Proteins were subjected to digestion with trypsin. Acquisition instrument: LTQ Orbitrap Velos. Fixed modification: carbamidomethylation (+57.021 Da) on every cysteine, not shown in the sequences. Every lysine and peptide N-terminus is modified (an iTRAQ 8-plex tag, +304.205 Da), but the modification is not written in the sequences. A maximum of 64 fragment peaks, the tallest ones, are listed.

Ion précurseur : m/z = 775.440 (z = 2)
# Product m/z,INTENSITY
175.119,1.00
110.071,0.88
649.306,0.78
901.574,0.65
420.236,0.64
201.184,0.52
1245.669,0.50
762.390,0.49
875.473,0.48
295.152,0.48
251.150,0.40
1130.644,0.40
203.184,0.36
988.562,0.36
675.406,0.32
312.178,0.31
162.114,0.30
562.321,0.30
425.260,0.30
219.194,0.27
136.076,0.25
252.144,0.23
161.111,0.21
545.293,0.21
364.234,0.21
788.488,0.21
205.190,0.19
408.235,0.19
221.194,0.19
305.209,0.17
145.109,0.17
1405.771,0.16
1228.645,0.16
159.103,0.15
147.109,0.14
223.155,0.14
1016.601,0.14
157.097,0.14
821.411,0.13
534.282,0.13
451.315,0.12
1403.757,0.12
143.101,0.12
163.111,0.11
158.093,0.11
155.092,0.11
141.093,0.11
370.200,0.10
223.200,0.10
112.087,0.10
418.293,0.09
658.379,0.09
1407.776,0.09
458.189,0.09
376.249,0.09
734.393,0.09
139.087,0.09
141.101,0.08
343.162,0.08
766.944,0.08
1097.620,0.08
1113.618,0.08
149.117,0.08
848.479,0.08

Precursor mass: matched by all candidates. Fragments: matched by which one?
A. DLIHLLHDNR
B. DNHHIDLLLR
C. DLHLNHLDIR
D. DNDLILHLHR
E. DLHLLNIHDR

D.

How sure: 99%
Interpreted peaks:
| m/z | ion |
|---|---|
| 110.071 | immonium H |
| 112.087 | immonium R-NH3 |
| 158.093 | y1-NH3 |
| 175.119 | y1 |
| 223.155 | internal LH-CO |
| 251.150 | internal LH |
| 295.152 | y2-NH3 |
| 312.178 | y2 |
| 343.162 | internal NDL |
| 364.234 | internal ILH |
| 408.235 | y3-NH3 |
| 420.236 | b1 |
| 425.260 | y3 |
| 534.282 | b2 |
| 545.293 | y4-NH3 |
| 562.321 | y4 |
| 649.306 | b3 |
| 658.379 | y5-NH3 |
| 675.406 | y5 |
| 762.390 | b4 |
| 788.488 | y6 |
| 875.473 | b5 |
| 901.574 | y7 |
| 988.562 | b6 |
| 1016.601 | y8 |
| 1113.618 | y9-NH3 |
| 1130.644 | y9 |